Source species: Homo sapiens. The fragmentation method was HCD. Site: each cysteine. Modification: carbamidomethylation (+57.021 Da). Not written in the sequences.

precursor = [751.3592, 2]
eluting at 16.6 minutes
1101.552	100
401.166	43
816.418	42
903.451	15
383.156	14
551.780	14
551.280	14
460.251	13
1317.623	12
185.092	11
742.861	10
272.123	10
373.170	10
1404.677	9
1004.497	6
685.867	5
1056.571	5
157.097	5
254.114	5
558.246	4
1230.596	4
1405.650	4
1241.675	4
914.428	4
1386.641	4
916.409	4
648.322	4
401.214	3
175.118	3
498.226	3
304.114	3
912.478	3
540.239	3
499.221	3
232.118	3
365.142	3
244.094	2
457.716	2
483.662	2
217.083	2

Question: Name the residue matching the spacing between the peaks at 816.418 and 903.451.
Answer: Subtraction gives 87.033, which matches the residue mass of serine (S) (87.032).

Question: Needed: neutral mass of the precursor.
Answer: 1500.704 Da, which is the difference m/z − 1.00728 multiplied by 2.

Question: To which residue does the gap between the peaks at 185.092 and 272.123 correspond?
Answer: The residue matching the gap of 87.031 is serine (S), residue mass 87.032.

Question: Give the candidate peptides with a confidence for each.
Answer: PSSEPTSPASTPSTR [0.99]

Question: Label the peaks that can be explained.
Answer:
175.118: y1
460.251: y4
648.322: y6
816.418: y8
903.451: y9
1004.497: y10
1101.552: y11
551.280: y11++
1230.596: y12
1317.623: y13
185.092: b2
272.123: b3
401.166: b4
1386.641: y14-H2O
254.114: b3-H2O
383.156: b4-H2O
157.097: a2
373.170: a4
217.083: internal SE
304.114: internal SSE
551.780: y11++ isotope

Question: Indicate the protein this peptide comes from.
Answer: Tripartite motif-containing protein 46 (TRIM46, Q7Z4K8), residues 73 to 87.

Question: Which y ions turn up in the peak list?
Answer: y1, y4, y6, y8, y9, y10, y11, y12 and y13.

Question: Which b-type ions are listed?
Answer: b2, b3 and b4.

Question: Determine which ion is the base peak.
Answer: What appears at m/z 1101.552 is y11, namely the last 11 residues (PTSPASTPSTR), charge 1+.